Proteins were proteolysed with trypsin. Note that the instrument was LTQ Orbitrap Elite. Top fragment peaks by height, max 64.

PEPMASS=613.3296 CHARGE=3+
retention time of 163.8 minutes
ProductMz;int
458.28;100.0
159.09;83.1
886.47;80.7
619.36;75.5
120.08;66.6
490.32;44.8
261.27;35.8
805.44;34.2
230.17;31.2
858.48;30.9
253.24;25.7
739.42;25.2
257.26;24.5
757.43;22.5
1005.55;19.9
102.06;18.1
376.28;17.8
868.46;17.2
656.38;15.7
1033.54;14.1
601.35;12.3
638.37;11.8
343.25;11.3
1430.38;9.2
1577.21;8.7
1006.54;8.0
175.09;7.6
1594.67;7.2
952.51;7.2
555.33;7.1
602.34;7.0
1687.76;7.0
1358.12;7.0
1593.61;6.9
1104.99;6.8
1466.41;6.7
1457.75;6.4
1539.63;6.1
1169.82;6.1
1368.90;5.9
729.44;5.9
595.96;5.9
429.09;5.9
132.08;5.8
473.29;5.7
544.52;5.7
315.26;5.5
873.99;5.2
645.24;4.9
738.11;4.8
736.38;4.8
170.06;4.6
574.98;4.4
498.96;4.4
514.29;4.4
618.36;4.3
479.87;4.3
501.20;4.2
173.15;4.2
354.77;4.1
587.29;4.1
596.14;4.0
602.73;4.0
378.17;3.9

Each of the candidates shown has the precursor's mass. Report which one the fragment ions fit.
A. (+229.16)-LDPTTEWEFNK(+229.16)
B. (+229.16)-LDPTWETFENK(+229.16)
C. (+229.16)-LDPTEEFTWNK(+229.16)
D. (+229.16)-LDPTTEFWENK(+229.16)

Select D ((+229.16)-LDPTTEFWENK(+229.16)). The counts of b and y ions that match are 9 for A, 7 for B, 6 for C and 12 for D.

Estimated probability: 0.99
Fragment annotation: 376.28 y1; 490.32 y2; 619.36 y3; 805.44 y4; 952.51 y5; 343.25 b1; 458.28 b2; 555.33 b3; 656.38 b4; 757.43 b5; 886.47 b6; 1033.54 b7; 473.29 y2-17; 601.35 y3-18; 602.34 y3-17; 638.37 b4-18; 739.42 b5-18; 868.46 b6-18; 315.26 a1; 729.44 a5; 858.48 a6; 378.17 internal TEF; 102.06 imm E; 120.08 imm F; 159.09 imm W; 230.17 cleaved tag